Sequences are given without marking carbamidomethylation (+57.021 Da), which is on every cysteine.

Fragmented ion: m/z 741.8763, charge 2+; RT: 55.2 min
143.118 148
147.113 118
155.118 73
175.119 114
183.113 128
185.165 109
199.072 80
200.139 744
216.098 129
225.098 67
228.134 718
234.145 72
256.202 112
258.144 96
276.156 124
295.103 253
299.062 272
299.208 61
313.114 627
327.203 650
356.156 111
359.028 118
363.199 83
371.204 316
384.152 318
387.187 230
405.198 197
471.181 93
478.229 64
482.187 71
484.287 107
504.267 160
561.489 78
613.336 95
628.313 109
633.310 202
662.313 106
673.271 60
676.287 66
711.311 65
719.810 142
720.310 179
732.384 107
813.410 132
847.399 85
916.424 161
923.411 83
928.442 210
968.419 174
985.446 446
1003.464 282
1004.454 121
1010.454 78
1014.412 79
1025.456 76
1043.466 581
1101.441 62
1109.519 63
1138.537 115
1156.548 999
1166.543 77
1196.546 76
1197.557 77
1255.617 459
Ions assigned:
y1: 147.113
a2: 200.139
int HS: 225.098
b2: 228.134
y2: 234.145
a3: 299.208
b3: 327.203
y3: 371.204
y4: 484.287
y5: 613.336
y11++: 628.313
y7: 813.410
y8: 928.442
y9-H2O: 1025.456
y9: 1043.466
y10-H2O: 1138.537
y10: 1156.548
y11: 1255.617
Best hit: NLVLDDAEEIHSK
Match probability: 99%
Chemical formula: C63H103N17O24 | Intensity explained: 46% | Backbone bonds with an ion: 10 of 12 | Protein's organism: Homo sapiens | Observed mass: 1481.738 Da

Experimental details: Source species: Homo sapiens. Fragmentation by HCD.